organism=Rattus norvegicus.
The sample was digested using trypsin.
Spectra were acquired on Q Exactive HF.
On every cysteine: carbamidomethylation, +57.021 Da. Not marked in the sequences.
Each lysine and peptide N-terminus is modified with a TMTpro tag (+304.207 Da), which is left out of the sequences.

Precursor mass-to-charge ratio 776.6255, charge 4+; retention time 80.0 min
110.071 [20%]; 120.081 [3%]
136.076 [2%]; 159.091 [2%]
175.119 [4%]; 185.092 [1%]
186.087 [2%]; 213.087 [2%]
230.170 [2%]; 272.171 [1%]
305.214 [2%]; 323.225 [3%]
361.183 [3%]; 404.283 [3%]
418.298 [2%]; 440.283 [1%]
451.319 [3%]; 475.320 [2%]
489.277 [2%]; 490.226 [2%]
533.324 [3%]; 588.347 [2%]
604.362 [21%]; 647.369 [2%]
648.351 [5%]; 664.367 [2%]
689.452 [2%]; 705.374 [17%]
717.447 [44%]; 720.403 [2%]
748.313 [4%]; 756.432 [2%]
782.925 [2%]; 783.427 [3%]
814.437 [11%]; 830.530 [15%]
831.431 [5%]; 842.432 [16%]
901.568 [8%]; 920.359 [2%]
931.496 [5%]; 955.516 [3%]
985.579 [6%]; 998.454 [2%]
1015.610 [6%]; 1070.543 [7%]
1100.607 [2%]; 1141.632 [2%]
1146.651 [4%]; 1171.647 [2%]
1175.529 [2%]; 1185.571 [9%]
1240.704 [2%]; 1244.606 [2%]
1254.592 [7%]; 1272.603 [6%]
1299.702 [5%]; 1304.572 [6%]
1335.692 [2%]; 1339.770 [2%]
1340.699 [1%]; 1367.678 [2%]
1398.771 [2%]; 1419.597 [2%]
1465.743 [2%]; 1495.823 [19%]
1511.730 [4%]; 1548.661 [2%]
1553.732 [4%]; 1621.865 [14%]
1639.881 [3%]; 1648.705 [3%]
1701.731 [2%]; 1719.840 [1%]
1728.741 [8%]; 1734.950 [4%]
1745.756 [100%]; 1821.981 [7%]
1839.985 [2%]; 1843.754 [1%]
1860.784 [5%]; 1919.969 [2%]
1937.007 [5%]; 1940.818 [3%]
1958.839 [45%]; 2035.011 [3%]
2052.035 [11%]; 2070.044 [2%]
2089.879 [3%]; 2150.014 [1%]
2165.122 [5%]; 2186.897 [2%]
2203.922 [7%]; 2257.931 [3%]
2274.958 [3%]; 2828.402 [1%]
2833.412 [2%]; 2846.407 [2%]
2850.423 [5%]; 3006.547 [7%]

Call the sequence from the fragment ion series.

Since the precursor at m/z 776.6255 has charge 4+, its neutral mass is 3102.473 Da.

For the y series, read from the C-terminus and start from water plus a proton (19.018):
y1 175.119: +156.101 = R
y? 361.183: +186.064 = perhaps W, or A + D, or E + G (order unknown)
y? 490.226: +129.043 = E
y? 748.313: +258.087 = a gap consistent with E + E
y? 920.359: +172.046 = perhaps D + G (order unknown)
y? 1175.529: +255.170 = perhaps R + V (order unknown)
y? 1304.572: +129.043 = E
y? 1419.597: +115.025 = D
y? 1648.705: +229.108 = perhaps Q + T (order unknown)
y? 1745.756: +97.051 = P
y? 1860.784: +115.028 = D
The whole peptide (MH+) lies 1242.70 above the last y ion, matching an unresolved gap

Series: b; read from: N-terminus; start: a proton (1.007):
b1 404.283: +403.276 = V with the terminal +304.21
b2 475.320: +71.037 = A
b3 604.362: +129.042 = E
b4 717.447: +113.085 = L/I
b5 830.530: +113.083 = L/I
b6 901.568: +71.038 = A
b7 1015.610: +114.042 = N
b8 1146.651: +131.041 = M

Given the precursor mass, the b ion at 1146.651 and the y ion at 1860.784 break bonds that are 97.05 apart: P

So far the sequence reads VAELLANMPDP[229.108 Da]DE[255.170 Da][172.046 Da][258.087 Da]E[186.064 Da]R, with masses in place of the unread parts. L = Leu or Ile.

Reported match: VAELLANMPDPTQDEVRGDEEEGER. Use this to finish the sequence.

The gap of 229.108 is TQ, calculated 229.106.
The gap of 255.170 is VR, calculated 255.170.
The gap of 172.046 is GD, calculated 172.048.
The gap of 258.087 is EE, calculated 258.085.
The gap of 186.064 is GE, calculated 186.064.
Total: 3102.474 Da calculated, 3102.473 Da from the precursor.

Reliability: firm
Peaks accounted for: 1745.756 = y15+; 717.447 = b4+; 604.362 = b3+; 830.530 = b5+; 1728.741 = y15-NH3+; 901.568 = b6+; 1304.572 = y11+; 1015.610 = b7+; 1860.784 = y16+; 175.119 = y1+; 748.313 = y6+; 1146.651 = b8+; 404.283 = b1+; 1648.705 = y14+; 1940.818 = y17-NH3+; 361.183 = y3+; 475.320 = b2+; 1175.529 = y10+; 920.359 = y8+; 305.214 = cleaved tag; 186.087 = internal AN; 213.087 = internal PD; 490.226 = y4+; 1419.597 = y12+; 689.452 = a4+; 185.092 = internal PD-CO; 1843.754 = y16-NH3+